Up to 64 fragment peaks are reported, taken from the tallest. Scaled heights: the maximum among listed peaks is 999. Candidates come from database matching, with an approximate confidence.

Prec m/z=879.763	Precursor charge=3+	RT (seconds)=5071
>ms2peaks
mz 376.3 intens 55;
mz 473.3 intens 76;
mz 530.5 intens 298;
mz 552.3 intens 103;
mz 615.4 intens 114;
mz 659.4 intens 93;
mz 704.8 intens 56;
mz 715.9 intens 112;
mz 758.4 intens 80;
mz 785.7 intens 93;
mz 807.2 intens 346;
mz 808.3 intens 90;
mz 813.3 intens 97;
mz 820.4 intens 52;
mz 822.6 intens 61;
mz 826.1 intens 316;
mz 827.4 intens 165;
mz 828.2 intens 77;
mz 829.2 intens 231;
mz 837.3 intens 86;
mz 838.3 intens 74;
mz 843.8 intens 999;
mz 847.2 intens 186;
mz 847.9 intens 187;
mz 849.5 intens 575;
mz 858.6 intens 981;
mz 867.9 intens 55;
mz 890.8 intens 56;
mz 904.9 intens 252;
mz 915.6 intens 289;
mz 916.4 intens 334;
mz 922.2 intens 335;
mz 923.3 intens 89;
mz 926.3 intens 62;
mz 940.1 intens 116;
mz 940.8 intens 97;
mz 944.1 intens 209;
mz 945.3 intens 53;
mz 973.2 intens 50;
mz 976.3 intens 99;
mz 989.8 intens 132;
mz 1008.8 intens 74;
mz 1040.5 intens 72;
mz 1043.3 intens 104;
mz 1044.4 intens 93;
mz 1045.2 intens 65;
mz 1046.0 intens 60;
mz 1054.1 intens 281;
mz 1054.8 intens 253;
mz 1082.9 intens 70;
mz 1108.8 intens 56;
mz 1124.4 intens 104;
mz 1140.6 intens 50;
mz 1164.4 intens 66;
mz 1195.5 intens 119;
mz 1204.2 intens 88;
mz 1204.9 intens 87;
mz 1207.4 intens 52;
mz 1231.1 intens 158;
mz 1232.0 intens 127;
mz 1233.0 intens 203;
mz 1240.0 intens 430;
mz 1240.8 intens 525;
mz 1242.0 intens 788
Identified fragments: no ion series assigned
Assignment: unassigned
Precursor neutral mass: 2636.267 Da

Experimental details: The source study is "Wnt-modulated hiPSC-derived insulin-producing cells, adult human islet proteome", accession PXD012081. Taxon: Homo sapiens. The proteins had been digested by trypsin. MS instrument: Orbitrap Fusion | fragmentation: CID. Fragment masses are of low resolution, good to about 0.5 m/z.